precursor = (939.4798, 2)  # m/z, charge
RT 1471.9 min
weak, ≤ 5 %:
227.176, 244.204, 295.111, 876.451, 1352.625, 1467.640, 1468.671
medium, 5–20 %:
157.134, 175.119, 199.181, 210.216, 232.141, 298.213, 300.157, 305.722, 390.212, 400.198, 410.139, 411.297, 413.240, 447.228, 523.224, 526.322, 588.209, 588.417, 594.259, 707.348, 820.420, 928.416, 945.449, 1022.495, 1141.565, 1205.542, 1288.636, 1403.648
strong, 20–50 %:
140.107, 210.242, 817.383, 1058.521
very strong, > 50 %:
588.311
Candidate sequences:
1. IIK(prop)DFM(ox)IQGGDPTGTGR [fairly high]
Mods: propionylation on K3 and oxidation on M6 | Molecular formula: C81H132N22O27S | Intensity explained: 70% | Bonds covered: 11 of 16 | Protein match: Peptidyl-prolyl cis-trans isomerase-like 1 (PPIL1, Q9Y3C6) | Location: 56-72 | Species: Homo sapiens | Observed mass: 1876.945 Da
Fragment assignments: 175.119 = y1+; 232.141 = y2+; 390.212 = y4+; 588.311 = y6+; 817.383 = y9+; 945.449 = y10+; 1058.521 = y11+; 1205.542 = y12+; 1352.625 = y13+; 1467.640 = y14+; 227.176 = b2+; 411.297 = b3+; 526.322 = b4+; 820.420 = b6+; 928.416 = y10-NH3+; 1141.565 = y12-CH4SO+; 1288.636 = y13-CH4SO+; 1403.648 = y14-CH4SO+; 199.181 = a2+; 295.111 = int. FM(ox); 298.213 = int. IK(prop); 300.157 = int. K(prop)D; 410.139 = int. DFM(ox); 413.240 = int. IK(prop)D; 523.224 = int. DFM(ox)I; 594.259 = int. K(prop)DFM(ox)

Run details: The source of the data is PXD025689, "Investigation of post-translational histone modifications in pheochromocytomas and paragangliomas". Sample species: Homo sapiens. The sample: extract: histone enrichment, propionylation and phenyl isocyanate derivatisation. Proteolysis was carried out with trypsin. MS/MS acquired on Q Exactive HF.